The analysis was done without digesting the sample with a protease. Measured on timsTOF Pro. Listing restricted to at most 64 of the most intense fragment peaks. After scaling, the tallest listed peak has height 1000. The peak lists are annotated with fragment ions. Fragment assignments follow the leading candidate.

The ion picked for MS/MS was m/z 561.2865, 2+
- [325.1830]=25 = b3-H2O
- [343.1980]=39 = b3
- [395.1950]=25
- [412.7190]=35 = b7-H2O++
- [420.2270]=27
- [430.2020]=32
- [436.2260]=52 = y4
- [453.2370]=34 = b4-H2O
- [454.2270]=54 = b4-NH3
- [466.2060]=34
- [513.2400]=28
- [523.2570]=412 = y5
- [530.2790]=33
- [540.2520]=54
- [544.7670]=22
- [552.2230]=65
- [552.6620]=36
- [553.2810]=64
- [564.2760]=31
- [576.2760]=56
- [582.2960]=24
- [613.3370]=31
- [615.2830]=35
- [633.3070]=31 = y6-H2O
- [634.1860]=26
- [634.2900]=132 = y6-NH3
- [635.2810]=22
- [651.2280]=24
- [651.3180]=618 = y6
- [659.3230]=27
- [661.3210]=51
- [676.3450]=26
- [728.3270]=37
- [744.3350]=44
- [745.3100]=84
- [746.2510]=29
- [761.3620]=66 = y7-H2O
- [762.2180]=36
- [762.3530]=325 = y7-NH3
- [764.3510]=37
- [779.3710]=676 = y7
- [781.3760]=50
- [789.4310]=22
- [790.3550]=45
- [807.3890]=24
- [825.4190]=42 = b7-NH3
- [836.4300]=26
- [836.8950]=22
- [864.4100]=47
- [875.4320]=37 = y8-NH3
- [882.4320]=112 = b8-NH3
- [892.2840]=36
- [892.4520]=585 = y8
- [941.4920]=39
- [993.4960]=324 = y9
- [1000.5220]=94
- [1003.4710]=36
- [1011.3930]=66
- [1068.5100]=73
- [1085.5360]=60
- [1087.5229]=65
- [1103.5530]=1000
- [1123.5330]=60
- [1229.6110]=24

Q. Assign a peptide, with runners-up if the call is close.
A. QTLQQSRGFG
Match probability: 99%

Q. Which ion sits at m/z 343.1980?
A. For m/z 343.1980, the assignment is b3: the first 3 residues (QTL), charge 1+.

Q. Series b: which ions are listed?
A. b3.

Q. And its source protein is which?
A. Transitional endoplasmic reticulum ATPase (Vcp, Q01853), residues 760 to 769.